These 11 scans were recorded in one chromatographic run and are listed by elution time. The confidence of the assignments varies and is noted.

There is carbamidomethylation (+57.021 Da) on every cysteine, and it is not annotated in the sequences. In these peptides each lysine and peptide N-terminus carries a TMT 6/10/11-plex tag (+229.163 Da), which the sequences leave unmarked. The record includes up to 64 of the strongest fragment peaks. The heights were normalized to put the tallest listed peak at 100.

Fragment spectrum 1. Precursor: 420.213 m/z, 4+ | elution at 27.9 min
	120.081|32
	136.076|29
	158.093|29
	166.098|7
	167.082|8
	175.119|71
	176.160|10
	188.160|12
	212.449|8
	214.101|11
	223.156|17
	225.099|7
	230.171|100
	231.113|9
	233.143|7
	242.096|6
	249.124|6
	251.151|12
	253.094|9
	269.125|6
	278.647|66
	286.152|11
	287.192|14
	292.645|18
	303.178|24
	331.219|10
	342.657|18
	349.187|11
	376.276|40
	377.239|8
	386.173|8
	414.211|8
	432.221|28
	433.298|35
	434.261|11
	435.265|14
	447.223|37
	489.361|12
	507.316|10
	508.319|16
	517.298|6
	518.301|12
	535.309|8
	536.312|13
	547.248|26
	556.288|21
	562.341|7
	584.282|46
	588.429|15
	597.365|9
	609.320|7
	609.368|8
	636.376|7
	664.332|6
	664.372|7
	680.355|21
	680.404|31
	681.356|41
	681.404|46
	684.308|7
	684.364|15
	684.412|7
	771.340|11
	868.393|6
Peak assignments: y1-NH3 at 158.093 | y1 at 175.119 | cleaved tag at 230.171 | y3-NH3 at 286.152 | b1 at 287.192 | b3++ at 292.645 | y3 at 303.178 | y6++ at 342.657 | b4++ at 349.187 | y7++ at 386.173 | y4-H2O at 414.211 | y4 at 432.221 | b2 at 447.223 | y5 at 547.248 | a3 at 556.288 | b3 at 584.282 | y6 at 684.308 | y7 at 771.340 | y8 at 868.393
Call: GCHILPSHDEGAR
How sure: 0.99
PTMs: only the fixed ones
Species: Mus musculus
Residues the ladder does not order: G11-A12

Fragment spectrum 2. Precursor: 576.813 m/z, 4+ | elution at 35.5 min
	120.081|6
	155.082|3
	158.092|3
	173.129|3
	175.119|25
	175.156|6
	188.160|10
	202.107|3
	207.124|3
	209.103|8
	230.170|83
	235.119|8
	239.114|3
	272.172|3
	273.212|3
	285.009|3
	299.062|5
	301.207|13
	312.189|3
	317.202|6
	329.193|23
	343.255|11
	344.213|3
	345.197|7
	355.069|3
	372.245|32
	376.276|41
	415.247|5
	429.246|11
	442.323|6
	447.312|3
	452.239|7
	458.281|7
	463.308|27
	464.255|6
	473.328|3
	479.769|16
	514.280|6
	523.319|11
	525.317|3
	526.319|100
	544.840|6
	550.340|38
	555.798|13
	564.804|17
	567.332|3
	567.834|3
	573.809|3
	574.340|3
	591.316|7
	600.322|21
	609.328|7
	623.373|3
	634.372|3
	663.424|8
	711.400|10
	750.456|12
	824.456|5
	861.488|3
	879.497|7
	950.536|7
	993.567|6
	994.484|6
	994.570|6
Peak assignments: int. PG at 155.082 | int. PH-CO at 207.124 | int. AH at 209.103 | cleaved tag at 230.170 | int. PH at 235.119 | int. HT at 239.114 | a1 at 273.212 | b1 at 301.207 | b2 at 372.245 | y1 at 376.276 | b7++ at 429.246 | b12+++ at 452.239 | y2 at 463.308 | b8++ at 479.769 | b9-H2O++ at 514.280 | b4 at 526.319 | y3 at 550.340 | b10-H2O++ at 564.804 | b10++ at 573.809 | b11-H2O++ at 600.322 | b11++ at 609.328 | b5 at 623.373 | y4 at 663.424 | y5 at 750.456 | y6-H2O at 861.488 | y6 at 879.497 | y7 at 950.536
Call: AAPGPPHTSTAHAESLSSK
How sure: 0.99
PTMs: only the fixed ones
Residues the ladder does not order: P3-G4, P6-H7, S9-T10

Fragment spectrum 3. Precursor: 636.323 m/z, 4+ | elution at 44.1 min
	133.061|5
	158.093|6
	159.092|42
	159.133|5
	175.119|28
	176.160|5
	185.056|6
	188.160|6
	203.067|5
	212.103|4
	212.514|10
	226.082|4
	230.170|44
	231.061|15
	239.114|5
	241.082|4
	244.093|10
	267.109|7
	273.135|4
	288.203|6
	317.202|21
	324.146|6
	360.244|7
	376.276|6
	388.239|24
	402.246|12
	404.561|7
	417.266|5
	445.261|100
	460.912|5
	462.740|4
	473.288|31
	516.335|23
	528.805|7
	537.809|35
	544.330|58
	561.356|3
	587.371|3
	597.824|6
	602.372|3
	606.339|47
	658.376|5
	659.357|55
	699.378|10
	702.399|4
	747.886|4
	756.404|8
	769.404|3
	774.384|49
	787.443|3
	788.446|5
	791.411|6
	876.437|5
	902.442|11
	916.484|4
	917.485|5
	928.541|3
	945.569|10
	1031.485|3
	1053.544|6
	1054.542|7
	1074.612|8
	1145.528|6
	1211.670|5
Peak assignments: y1-NH3 at 158.093 | imm. W at 159.092 | y1 at 175.119 | int. DD-CO at 203.067 | cleaved tag at 230.170 | int. DD at 231.061 | int. HE-CO at 239.114 | int. DQ at 244.093 | int. HE at 267.109 | y2 at 288.203 | b1 at 317.202 | int. WH at 324.146 | a2 at 360.244 | b2 at 388.239 | y3 at 402.246 | y8+++ at 404.561 | a3 at 417.266 | b3 at 445.261 | y6++ at 473.288 | a4 at 516.335 | y7-H2O++ at 528.805 | y7++ at 537.809 | b4 at 544.330 | y8-NH3++ at 597.824 | y8++ at 606.339 | int. GKEN at 658.376 | b5 at 659.357 | y9++ at 699.378 | y10-NH3++ at 747.886 | y10++ at 756.404 | b6 at 774.384 | y12-NH3++ at 876.437 | b7 at 902.442 | y6-NH3 at 928.541 | y6 at 945.569 | b8 at 1031.485 | y7 at 1074.612 | b9 at 1145.528 | y8 at 1211.670
Call: SAGVDDQENWHEGKENIR
How sure: 0.99
PTMs: only the fixed ones
Species: Mus musculus
Residues the ladder does not order: G13-E15

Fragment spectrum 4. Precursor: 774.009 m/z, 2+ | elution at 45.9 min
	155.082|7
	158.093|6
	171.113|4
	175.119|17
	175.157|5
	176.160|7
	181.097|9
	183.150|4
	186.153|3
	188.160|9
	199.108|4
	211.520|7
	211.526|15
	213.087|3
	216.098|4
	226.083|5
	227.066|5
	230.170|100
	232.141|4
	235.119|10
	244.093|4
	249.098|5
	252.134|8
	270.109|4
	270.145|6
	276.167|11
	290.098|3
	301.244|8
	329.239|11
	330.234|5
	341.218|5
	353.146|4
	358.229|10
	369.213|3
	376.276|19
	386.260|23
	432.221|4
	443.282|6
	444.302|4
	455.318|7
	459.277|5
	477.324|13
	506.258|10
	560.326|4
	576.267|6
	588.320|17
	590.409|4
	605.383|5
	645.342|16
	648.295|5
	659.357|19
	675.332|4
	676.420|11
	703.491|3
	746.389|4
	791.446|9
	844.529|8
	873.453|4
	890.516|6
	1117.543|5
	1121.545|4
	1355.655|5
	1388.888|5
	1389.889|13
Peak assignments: cleaved tag at 230.170 | a1 at 330.234 | b1 at 358.229 | y1 at 376.276 | y2 at 477.324 | y3 at 590.409 | y4 at 703.491 | b3 at 844.529
Call: QKEILTK
How sure: 0.90
PTMs: only the fixed ones
Species: Mus musculus
Residues the ladder does not order: K2-E3

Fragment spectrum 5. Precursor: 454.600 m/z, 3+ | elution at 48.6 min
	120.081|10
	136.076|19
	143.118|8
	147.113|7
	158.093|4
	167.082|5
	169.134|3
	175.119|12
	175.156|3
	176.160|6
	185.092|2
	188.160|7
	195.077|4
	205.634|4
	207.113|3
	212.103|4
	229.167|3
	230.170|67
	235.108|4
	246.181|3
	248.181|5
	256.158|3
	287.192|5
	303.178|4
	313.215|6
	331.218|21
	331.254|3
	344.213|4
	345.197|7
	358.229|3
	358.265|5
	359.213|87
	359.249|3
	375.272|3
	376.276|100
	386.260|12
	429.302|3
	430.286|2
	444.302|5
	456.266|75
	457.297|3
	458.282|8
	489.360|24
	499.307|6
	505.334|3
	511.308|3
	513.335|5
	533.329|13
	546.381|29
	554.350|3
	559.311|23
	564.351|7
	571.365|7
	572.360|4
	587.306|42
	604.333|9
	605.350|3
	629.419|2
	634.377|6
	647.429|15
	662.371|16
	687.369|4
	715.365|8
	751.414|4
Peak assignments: cleaved tag at 230.170 | a1 at 331.218 | y1-H2O at 358.265 | b1 at 359.213 | y1-NH3 at 359.249 | y1 at 376.276 | b2 at 456.266 | y2 at 489.360 | y3 at 546.381 | a3 at 559.311 | b3 at 587.306 | y4-H2O at 629.419 | y4 at 647.429 | a4 at 687.369 | b4 at 715.365
Call: EPMQTGIK
How sure: 0.70
Other candidates: EPMQTGLK - 0.25
These differ only by I and L, which have the same mass.

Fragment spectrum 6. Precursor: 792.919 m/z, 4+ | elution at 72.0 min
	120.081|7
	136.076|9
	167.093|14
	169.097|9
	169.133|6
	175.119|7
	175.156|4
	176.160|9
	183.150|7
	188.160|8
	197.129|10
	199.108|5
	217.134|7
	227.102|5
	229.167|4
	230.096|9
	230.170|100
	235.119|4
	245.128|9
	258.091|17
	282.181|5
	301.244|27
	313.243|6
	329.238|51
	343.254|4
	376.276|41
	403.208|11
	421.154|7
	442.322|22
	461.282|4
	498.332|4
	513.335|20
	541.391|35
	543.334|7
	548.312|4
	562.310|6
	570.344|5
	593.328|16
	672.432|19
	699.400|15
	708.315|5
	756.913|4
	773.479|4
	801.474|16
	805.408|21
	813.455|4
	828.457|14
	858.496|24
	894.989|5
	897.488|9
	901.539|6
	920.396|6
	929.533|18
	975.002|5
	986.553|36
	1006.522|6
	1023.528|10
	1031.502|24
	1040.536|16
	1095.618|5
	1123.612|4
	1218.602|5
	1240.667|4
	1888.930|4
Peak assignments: imm. Y at 136.076 | int. PC-CO at 230.096 | cleaved tag at 230.170 | int. HP at 235.119 | int. PC at 258.091 | a1 at 301.244 | b1 at 329.238 | y1 at 376.276 | int. PCY at 421.154 | b2 at 442.322 | y2 at 513.335 | b3 at 541.391 | b9++ at 562.310 | int. DKP at 570.344 | b4 at 672.432 | y8++ at 756.913 | a5 at 773.479 | b5 at 801.474 | y9++ at 813.455 | y4 at 828.457 | b6 at 858.496 | y10++ at 894.989 | a7 at 901.539 | b7 at 929.533 | y11++ at 975.002 | b8 at 986.553 | int. PCYLDK at 1006.522 | y12++ at 1023.528 | y6 at 1040.536 | a9 at 1095.618 | b9 at 1123.612
Call: VLVMEGAGHPCYLDKPDEWHK
How sure: 0.99
PTMs: only the fixed ones
Species: Mus musculus
Residues the ladder does not order: D14-K15, P16-D17, E18-W19

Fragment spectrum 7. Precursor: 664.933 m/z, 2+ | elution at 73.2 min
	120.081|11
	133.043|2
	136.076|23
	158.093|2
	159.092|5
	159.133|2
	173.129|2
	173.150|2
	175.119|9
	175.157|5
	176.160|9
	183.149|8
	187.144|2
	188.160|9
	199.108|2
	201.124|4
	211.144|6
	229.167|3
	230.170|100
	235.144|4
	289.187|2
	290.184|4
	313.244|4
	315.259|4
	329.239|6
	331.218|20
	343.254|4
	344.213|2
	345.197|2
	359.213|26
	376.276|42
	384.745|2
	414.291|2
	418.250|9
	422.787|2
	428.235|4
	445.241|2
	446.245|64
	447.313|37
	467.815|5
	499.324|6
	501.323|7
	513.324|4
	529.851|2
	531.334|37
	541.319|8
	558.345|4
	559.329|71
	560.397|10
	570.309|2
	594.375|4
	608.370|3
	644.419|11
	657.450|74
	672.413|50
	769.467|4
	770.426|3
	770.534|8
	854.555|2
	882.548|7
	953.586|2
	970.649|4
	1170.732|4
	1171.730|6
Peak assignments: int. SL-CO at 173.129 | int. LP-CO at 183.149 | int. SL at 201.124 | int. LP at 211.144 | cleaved tag at 230.170 | a1 at 331.218 | b1 at 359.213 | y1 at 376.276 | a2 at 418.250 | b2-H2O at 428.235 | b2 at 446.245 | y2 at 447.313 | a3 at 531.334 | b3-H2O at 541.319 | b3 at 559.329 | y3 at 560.397 | a4 at 644.419 | y4 at 657.450 | b4 at 672.413 | b5 at 769.467 | y5 at 770.534 | a6 at 854.555 | b6 at 882.548 | b7 at 953.586 | y7 at 970.649
Call: ESLLPIAK
How sure: 0.99
PTMs: only the fixed ones
Species: Mus musculus
Residues the ladder does not order: none

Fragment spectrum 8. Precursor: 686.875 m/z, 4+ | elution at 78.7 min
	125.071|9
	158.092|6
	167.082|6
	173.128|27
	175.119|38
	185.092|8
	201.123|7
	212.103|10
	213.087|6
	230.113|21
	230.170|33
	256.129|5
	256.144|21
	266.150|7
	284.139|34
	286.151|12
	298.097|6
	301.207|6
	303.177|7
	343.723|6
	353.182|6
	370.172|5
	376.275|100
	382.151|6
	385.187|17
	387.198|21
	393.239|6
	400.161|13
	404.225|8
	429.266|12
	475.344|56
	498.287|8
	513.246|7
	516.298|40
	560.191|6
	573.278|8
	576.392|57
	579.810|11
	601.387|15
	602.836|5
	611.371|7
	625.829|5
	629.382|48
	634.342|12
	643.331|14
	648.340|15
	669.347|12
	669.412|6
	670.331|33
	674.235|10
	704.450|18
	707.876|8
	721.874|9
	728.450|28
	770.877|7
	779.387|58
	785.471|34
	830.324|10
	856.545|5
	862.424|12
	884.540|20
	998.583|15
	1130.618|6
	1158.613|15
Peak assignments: int. PS-H2O at 167.082 | int. SI-CO at 173.128 | int. PS at 185.092 | int. SI at 201.123 | int. QT-H2O at 212.103 | int. DP at 213.087 | int. QT at 230.113 | cleaved tag at 230.170 | int. CH at 298.097 | b1 at 301.207 | y4-H2O++ at 343.723 | y1 at 376.275 | int. HFD at 400.161 | b3 at 429.266 | y2 at 475.344 | b4-H2O at 498.287 | b4 at 516.298 | int. CHFD at 560.191 | y3 at 576.392 | y19++++ at 579.810 | a5 at 601.387 | b5-H2O at 611.371 | b5 at 629.382 | b11++ at 648.340 | y4 at 704.450 | b12++ at 721.874 | b6 at 728.450 | b13-NH3++ at 770.877 | b13++ at 779.387 | b7 at 785.471 | a8 at 856.545 | b15-H2O++ at 862.424 | b8 at 884.540 | b9 at 998.583 | a10 at 1130.618 | b10 at 1158.613
Call: AGASIVGVNCHFDPSVSLQTVK
How sure: 0.99
PTMs: only the fixed ones
Species: Mus musculus
Residues the ladder does not order: G2-A3, P14-L18

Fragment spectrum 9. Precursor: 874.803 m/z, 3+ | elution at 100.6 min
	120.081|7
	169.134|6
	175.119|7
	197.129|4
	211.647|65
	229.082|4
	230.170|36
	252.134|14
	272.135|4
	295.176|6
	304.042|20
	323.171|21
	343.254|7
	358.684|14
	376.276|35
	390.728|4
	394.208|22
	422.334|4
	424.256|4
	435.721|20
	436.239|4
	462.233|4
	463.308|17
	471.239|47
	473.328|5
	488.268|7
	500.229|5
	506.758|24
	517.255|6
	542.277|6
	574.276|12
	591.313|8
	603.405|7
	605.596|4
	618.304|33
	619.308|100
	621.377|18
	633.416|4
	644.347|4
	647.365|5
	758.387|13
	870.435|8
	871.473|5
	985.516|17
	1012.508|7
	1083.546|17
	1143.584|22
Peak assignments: y1 at 175.119 | cleaved tag at 230.170 | int. PPG at 252.134 | y2-NH3 at 272.135 | int. PPGA at 323.171 | int. PPGAA at 394.208 | b3-NH3 at 471.239 | b3 at 488.268 | y4-NH3 at 500.229 | y4 at 517.255 | a4 at 591.313 | y5 at 618.304 | b4 at 619.308 | b7 at 870.435 | b9 at 1012.508 | b10 at 1083.546 | y10 at 1143.584
Call: NSGMPPGAAAIAVLPVTLDTPMNR
How sure: 0.90
PTMs: only the fixed ones
Species: Mus musculus
Residues the ladder does not order: N1-G3, P5-G7, I11-L14, P15-D19, P21-N23

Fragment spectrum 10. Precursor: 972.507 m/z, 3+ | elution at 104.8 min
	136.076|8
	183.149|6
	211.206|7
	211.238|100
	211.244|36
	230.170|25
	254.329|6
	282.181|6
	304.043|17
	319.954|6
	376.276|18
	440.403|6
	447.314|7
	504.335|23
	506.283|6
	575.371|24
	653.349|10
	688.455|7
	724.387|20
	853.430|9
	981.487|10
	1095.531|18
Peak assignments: imm. Y at 136.076 | cleaved tag at 230.170 | int. PLA at 282.181 | y1 at 376.276 | y2 at 447.314 | y3 at 504.335 | b2 at 506.283 | y4 at 575.371 | b3 at 653.349 | y5 at 688.455 | b4 at 724.387 | b5 at 853.430 | b6 at 981.487 | b7 at 1095.531
Call: EFFAEQNLSYTEEPLAEIAGAK
How sure: 0.99
PTMs: only the fixed ones
Species: Mus musculus
Residues the ladder does not order: E1-F2, L8-E17

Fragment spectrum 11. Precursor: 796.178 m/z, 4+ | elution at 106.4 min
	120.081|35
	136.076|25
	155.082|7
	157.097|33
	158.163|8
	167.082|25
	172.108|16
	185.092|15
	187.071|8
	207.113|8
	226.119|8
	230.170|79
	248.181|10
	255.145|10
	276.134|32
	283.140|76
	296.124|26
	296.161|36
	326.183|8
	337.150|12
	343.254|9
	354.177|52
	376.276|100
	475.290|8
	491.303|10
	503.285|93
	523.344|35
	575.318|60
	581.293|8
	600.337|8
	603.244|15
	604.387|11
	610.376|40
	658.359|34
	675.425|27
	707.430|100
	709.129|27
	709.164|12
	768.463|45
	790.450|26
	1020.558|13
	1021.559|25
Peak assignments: imm. F at 120.081 | cleaved tag at 230.170 | int. PGQ at 283.140 | int. PPT at 296.161 | b1 at 343.254 | int. PGQA at 354.177 | y1 at 376.276 | a2 at 475.290 | b2 at 503.285 | y2 at 523.344 | b3 at 600.337 | y3 at 610.376 | y10++ at 658.359 | y4 at 707.430 | y7 at 1020.558
Call: LCPPVPGQALMGMVVSPPTPSEPSFK
How sure: 0.90
PTMs: only the fixed ones
Species: Mus musculus
Residues the ladder does not order: P4-S16, P17-T19, P20-E22

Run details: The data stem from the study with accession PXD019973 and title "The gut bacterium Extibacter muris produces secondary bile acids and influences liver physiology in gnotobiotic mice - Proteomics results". The specimen is from Mus musculus. Mice were colonized from birth with the minimal microbiota Oligo-MM with or without Extibacter muris and fed a low-fat or high-fat diet for eight weeks. Liver proteomes were measured by TMT-labelled untargeted proteomics to assess the effect of E. muris colonization. Recorded for this sample: material: liver. Digestion was done with trypsin. Data acquired on Q Exactive HF.